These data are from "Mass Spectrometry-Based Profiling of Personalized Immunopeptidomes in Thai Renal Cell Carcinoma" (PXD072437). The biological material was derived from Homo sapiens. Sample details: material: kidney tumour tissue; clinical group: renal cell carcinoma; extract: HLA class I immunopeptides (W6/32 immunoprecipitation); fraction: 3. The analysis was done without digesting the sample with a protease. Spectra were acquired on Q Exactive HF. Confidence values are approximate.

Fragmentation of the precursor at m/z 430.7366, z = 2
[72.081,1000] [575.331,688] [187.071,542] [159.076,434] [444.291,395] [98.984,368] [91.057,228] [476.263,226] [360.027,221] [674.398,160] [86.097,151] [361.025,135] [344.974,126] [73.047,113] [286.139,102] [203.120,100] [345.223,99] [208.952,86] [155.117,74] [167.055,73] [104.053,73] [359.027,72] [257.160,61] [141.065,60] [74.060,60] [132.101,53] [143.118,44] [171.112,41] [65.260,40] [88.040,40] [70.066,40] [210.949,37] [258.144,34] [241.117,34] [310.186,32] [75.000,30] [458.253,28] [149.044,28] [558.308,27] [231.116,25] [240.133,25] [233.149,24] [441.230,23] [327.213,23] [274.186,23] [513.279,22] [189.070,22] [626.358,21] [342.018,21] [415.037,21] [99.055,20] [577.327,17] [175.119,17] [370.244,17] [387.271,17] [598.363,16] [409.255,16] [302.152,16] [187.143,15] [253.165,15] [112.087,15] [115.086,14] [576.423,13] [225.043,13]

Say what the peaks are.
immonium V (72.081), y5 (575.331), b2 (187.071), a2 (159.076), y4 (444.291), y6 (674.398), immonium L/I (86.097), b3 (286.139), int. VM-28 (203.120), immonium M (104.053), y2-17 (257.160), int. AV-28 (143.118), int. AV (171.112), a1 (88.040), a3 (258.144), int. MGLR (458.253), y5-17 (558.308), int. VM (231.116), int. GLR (327.213), y2 (274.186), int. MG (189.070), y3-17 (370.244), y3 (387.271), int. AVM (302.152), immonium R-17 (112.087)

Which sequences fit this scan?
DAVMGLRV
Posterior probability: 99%

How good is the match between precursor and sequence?
The m/z should be 430.7366 in theory, so the error is +0.1 ppm.

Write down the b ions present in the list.
b2 and b3.